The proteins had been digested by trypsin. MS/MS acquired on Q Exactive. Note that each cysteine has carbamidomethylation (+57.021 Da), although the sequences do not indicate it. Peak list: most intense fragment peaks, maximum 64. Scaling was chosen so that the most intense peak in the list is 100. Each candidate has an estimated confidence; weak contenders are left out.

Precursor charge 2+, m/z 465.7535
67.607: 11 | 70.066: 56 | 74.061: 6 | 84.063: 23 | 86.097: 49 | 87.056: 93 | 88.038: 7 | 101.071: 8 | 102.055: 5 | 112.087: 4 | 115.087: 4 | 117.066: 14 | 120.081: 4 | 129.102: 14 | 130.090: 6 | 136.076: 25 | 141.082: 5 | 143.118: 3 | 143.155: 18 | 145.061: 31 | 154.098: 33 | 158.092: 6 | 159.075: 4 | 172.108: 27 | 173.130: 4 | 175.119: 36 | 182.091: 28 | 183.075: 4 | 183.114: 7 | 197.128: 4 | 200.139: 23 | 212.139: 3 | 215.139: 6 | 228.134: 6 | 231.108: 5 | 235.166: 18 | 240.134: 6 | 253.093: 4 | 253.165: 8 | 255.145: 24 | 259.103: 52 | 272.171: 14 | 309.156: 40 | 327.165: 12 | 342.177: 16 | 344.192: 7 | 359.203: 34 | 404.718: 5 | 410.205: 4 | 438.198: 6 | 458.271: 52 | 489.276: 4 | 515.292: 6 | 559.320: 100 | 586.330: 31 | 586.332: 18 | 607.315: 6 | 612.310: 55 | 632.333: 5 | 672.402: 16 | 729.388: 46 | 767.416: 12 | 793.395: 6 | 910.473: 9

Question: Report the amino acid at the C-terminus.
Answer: R, arginine.

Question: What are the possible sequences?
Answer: SGNITVSPR
How sure: 0.99

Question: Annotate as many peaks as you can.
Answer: 70.066 P immonium, 74.061 T immonium, 86.097 L/I immonium, 87.056 N immonium, 112.087 R-17 immonium, 117.066 a(2), 145.061 b(2), 158.092 y(1)-17, 175.119 y(1), 197.128 internal IT-18, 200.139 internal NI-28, 215.139 internal IT, 228.134 internal NI, 231.108 a(3), 255.145 y(2)-17, 259.103 b(3), 272.171 y(2), 342.177 y(3)-17, 359.203 y(3), 458.271 y(4), 559.320 y(5), 672.402 y(6)

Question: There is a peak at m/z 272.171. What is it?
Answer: m/z 272.171 is assigned as y(2), that is, the last 2 residues (PR), charge 1+.

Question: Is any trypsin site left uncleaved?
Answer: Count: 0.